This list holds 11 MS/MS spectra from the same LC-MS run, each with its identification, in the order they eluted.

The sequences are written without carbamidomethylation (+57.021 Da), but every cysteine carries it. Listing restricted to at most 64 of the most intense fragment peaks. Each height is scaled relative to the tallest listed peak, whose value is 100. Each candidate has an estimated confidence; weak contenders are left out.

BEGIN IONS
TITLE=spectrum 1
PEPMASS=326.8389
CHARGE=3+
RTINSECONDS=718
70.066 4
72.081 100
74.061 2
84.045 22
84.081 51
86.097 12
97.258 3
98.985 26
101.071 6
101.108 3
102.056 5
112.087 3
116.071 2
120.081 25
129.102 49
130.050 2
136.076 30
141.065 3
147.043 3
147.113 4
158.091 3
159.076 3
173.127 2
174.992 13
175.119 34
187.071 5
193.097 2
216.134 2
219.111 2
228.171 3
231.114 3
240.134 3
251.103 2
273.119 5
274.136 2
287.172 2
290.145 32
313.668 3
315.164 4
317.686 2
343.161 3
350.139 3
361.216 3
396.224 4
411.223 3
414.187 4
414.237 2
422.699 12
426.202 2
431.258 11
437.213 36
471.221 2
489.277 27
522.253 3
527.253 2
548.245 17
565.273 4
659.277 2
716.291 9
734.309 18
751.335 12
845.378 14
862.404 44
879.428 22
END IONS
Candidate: VKGEQFDR (0.99)
Mods: none; Share of listed intensity explained: 63%
Fragment annotation: {"175.119": "y1", "290.145": "y2", "437.213": "y3", "219.111": "y3^2+", "565.273": "y4", "751.335": "y6", "879.428": "y7", "228.171": "b2", "414.237": "b4", "158.091": "y1-17", "273.119": "y2-17", "548.245": "y4-17", "274.136": "y4-18^2+", "734.309": "y6-17", "862.404": "y7-17", "396.224": "b4-18", "159.076": "int(GE-28)", "187.071": "int(GE)", "315.164": "int(KGE)", "72.081": "imm. V", "84.045": "imm. E-18", "84.081": "imm. K-17", "101.071": "imm. Q", "101.108": "imm. K", "102.056": "imm. E", "112.087": "imm. R-17", "120.081": "imm. F"}

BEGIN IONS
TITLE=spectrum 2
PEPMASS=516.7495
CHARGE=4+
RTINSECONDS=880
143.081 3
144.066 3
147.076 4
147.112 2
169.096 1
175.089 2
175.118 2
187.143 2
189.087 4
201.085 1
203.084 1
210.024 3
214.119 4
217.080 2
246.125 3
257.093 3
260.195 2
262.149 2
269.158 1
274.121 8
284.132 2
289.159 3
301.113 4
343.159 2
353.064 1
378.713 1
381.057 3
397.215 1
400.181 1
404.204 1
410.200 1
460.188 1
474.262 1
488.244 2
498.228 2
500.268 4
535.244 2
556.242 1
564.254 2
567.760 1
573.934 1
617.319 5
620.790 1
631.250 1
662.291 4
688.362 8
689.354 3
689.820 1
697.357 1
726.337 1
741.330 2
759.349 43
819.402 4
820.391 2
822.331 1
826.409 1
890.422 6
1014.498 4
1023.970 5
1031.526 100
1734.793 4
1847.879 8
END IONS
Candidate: DTLNKDHGNDKESNVLHQ (0.90)
Mods: none; Share of listed intensity explained: 11%
Fragment annotation: {"147.076": "y1", "284.132": "y2", "397.215": "y3", "697.357": "y6", "826.409": "y7", "620.790": "y11^2+", "1734.793": "y15", "1847.879": "y16", "217.080": "b2", "498.228": "b9^2+", "189.087": "a2"}

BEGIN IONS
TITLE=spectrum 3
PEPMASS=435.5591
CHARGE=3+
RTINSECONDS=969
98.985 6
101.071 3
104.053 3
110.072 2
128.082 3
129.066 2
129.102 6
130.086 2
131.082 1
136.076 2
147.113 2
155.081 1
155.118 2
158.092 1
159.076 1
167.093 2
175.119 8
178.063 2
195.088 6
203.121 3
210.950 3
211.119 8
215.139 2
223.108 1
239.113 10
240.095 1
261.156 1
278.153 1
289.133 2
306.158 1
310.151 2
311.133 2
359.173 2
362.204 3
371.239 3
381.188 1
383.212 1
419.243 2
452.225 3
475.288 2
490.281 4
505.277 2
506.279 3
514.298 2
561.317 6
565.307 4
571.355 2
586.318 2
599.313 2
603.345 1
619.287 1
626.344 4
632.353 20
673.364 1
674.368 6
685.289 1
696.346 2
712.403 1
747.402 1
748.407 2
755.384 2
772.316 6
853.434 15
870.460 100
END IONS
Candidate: VMQAQGSQLTNK (0.90)
Mods: none; Share of listed intensity explained: 12%
Fragment annotation: {"147.113": "y1", "261.156": "y2", "131.082": "y2^2+", "362.204": "y3", "475.288": "y4", "603.345": "y5", "747.402": "y7", "359.173": "b3", "129.102": "y1-18", "130.086": "y1-17", "586.318": "y5-17", "685.289": "b7-17", "203.121": "a2", "101.071": "imm. Q", "104.053": "imm. M"}

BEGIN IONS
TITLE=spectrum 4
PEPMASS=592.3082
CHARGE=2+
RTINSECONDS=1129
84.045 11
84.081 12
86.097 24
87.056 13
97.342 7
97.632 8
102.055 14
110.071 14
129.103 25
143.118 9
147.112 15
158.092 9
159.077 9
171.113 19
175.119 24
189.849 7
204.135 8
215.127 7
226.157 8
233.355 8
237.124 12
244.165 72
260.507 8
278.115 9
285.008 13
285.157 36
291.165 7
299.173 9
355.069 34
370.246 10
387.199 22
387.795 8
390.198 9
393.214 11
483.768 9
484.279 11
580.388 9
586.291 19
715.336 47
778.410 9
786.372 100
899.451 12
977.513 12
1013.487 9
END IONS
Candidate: VANLAEAQPDR (0.99)
Mods: none; Share of listed intensity explained: 51%
Fragment annotation: {"175.119": "y1", "387.199": "y3", "586.291": "y5", "715.336": "y6", "786.372": "y7", "899.451": "y8", "1013.487": "y9", "171.113": "b2", "285.157": "b3", "158.092": "y1-17", "143.118": "a2", "299.173": "int(ANL)", "84.045": "imm. E-18", "86.097": "imm. L/I", "87.056": "imm. N", "102.055": "imm. E"}

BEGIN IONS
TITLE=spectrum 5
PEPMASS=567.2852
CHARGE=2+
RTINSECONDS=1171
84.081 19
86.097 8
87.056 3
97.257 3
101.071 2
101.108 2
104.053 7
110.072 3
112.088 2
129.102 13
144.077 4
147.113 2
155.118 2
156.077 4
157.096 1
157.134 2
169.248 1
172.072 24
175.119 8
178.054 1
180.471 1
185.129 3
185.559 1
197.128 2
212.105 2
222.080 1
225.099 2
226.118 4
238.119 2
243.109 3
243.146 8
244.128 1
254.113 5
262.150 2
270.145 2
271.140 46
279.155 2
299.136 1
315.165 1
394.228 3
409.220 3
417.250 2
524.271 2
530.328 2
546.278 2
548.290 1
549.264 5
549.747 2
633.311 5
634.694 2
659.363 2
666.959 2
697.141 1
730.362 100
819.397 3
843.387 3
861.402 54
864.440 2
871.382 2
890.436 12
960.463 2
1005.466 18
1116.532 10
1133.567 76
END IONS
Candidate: KDACELIER (0.90)
Mods: only the fixed ones; Share of listed intensity explained: 16%
Fragment annotation: {"175.119": "y1", "417.250": "y3", "530.328": "y4", "659.363": "y5", "819.397": "y6", "890.436": "y7", "1005.466": "y8", "244.128": "b2", "315.165": "b3", "226.118": "b2-18", "101.108": "a1", "84.081": "imm. K-17", "86.097": "imm. L/I", "112.088": "imm. R-17"}

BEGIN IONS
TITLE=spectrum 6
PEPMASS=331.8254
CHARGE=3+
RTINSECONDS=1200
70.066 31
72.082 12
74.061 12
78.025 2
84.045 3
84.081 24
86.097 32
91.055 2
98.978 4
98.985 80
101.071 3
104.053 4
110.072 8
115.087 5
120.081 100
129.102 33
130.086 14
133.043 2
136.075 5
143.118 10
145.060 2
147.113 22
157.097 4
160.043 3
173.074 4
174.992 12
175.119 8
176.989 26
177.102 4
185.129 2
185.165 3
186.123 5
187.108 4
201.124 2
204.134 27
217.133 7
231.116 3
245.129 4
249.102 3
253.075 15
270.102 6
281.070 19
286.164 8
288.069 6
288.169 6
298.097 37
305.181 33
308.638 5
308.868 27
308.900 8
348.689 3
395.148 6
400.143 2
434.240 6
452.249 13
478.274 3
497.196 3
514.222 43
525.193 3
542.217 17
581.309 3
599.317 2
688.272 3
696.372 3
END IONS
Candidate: CHPFFTGK (0.99)
Mods: only the fixed ones; Share of listed intensity explained: 57%
Fragment annotation: {"147.113": "y1", "74.061": "y1^2+", "204.134": "y2", "305.181": "y3", "452.249": "y4", "599.317": "y5", "696.372": "y6", "348.689": "y6^2+", "298.097": "b2", "395.148": "b3", "542.217": "b4", "129.102": "y1-18", "130.086": "y1-17", "186.123": "y2-18", "187.108": "y2-17", "434.240": "y4-18", "581.309": "y5-18", "133.043": "a1", "270.102": "a2", "514.222": "a4", "217.133": "int(PF-28)", "245.129": "int(PF)", "70.066": "imm. P", "84.081": "imm. K-17", "110.072": "imm. H", "120.081": "imm. F"}

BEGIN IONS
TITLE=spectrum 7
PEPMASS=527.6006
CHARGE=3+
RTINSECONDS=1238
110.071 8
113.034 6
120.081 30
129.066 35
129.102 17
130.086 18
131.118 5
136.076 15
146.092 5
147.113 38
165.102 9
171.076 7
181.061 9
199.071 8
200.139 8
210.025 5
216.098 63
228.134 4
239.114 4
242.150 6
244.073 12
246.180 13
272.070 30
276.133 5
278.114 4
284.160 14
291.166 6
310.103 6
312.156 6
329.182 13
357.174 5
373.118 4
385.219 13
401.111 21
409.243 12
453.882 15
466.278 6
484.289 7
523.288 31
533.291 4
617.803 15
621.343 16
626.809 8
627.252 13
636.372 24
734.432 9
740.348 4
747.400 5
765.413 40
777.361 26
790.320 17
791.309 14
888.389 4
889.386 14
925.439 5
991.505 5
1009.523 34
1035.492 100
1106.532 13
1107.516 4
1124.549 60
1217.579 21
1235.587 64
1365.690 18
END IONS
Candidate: TNIQDGSMLHVTHK (0.99)
Mods: none; Share of listed intensity explained: 44%
Fragment annotation: {"147.113": "y1", "385.219": "y3", "484.289": "y4", "621.343": "y5", "734.432": "y6", "1009.523": "y9", "1124.549": "y10", "626.809": "y11^2+", "1365.690": "y12", "216.098": "b2", "329.182": "b3", "129.102": "y1-18", "130.086": "y1-17", "466.278": "y4-18", "991.505": "y9-18", "1106.532": "y10-18", "1107.516": "y10-17", "1235.587": "y11-17", "617.803": "y11-18^2+", "199.071": "b2-17", "312.156": "b3-17", "200.139": "int(NI-28)", "228.134": "int(NI)", "239.114": "int(TH)", "242.150": "int(IQ)", "357.174": "int(IQD)", "110.071": "imm. H"}

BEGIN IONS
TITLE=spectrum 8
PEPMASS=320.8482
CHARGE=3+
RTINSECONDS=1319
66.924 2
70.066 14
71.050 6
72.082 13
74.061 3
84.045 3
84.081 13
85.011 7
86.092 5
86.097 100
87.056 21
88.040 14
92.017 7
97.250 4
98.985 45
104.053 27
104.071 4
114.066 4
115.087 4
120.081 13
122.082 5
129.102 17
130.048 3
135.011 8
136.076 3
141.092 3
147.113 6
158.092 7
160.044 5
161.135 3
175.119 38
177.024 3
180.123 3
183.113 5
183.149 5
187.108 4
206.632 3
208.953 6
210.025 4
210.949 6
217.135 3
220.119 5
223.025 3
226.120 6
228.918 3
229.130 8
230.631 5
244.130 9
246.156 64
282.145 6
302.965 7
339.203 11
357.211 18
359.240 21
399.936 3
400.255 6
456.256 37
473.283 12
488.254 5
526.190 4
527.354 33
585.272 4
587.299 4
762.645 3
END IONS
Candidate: DKLMNLAR (0.98)
Mods: none; Share of listed intensity explained: 58%
Fragment annotation: {"175.119": "y1", "246.156": "y2", "359.240": "y3", "180.123": "y3^2+", "473.283": "y4", "244.130": "b2", "357.211": "b3", "488.254": "b4", "158.092": "y1-17", "229.130": "y2-17", "456.256": "y4-17", "587.299": "y5-17", "226.120": "b2-18", "339.203": "b3-18", "585.272": "b5-17", "88.040": "a1", "84.081": "imm. K-17", "86.097": "imm. L/I", "87.056": "imm. N", "104.053": "imm. M"}

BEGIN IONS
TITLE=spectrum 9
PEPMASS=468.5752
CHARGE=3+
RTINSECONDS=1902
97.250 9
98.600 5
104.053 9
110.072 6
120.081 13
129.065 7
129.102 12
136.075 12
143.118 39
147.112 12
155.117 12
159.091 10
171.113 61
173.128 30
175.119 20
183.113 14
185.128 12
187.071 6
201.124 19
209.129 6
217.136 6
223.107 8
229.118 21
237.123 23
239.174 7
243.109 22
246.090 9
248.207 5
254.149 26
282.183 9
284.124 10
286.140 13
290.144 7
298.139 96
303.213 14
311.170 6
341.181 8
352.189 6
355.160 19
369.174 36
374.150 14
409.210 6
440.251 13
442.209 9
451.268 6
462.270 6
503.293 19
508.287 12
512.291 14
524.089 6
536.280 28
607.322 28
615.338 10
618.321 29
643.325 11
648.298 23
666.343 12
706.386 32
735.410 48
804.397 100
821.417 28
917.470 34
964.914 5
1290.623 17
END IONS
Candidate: IGANMIWDAEKR (0.99)
Mods: none; Share of listed intensity explained: 30%
Fragment annotation: {"175.119": "y1", "303.213": "y2", "503.293": "y4", "618.321": "y5", "804.397": "y6", "1290.623": "y11", "171.113": "b2", "143.118": "a2", "243.109": "int(GAN)", "374.150": "int(GANM)", "104.053": "imm. M", "159.091": "imm. W"}

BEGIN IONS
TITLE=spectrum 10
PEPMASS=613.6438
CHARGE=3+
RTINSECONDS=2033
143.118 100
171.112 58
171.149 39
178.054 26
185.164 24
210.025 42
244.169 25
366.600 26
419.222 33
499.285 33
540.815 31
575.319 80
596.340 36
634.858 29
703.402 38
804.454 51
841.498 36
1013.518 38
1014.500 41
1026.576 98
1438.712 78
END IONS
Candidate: GLETGADDYITKPFSPK (0.90)
Mods: none; Share of listed intensity explained: 48%
Fragment annotation: {"244.169": "y2", "575.319": "y5", "703.402": "y6", "804.454": "y7", "540.815": "y9^2+", "1438.712": "y13", "171.112": "b2", "143.118": "a2"}

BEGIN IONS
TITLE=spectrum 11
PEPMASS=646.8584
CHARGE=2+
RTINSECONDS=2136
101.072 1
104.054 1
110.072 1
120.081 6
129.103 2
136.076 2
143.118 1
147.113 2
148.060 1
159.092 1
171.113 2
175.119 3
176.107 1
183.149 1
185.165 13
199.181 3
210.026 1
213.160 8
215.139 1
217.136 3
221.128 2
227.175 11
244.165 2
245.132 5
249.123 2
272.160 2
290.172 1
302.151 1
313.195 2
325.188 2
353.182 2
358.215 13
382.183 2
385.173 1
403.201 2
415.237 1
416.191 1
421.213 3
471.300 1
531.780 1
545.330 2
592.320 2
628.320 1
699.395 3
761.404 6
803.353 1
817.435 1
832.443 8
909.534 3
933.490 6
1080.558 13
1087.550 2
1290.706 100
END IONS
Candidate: IVFTATDADVIK (0.99)
Mods: none; Share of listed intensity explained: 25%
Fragment annotation: {"147.113": "y1", "545.330": "y5", "761.404": "y7", "832.443": "y8", "933.490": "y9", "1080.558": "y10", "213.160": "b2", "129.103": "y1-18", "531.780": "y10-18^2+", "185.165": "a2", "120.081": "imm. F"}

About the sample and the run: Affinity-purification mass spectrometry was used to map physical interactions between 26 SARS-CoV-2 proteins, used as baits, and human host proteins in cultured human cells, to find druggable host factors. Digestion protease: trypsin. Mass spectrometer used: Q Exactive Plus.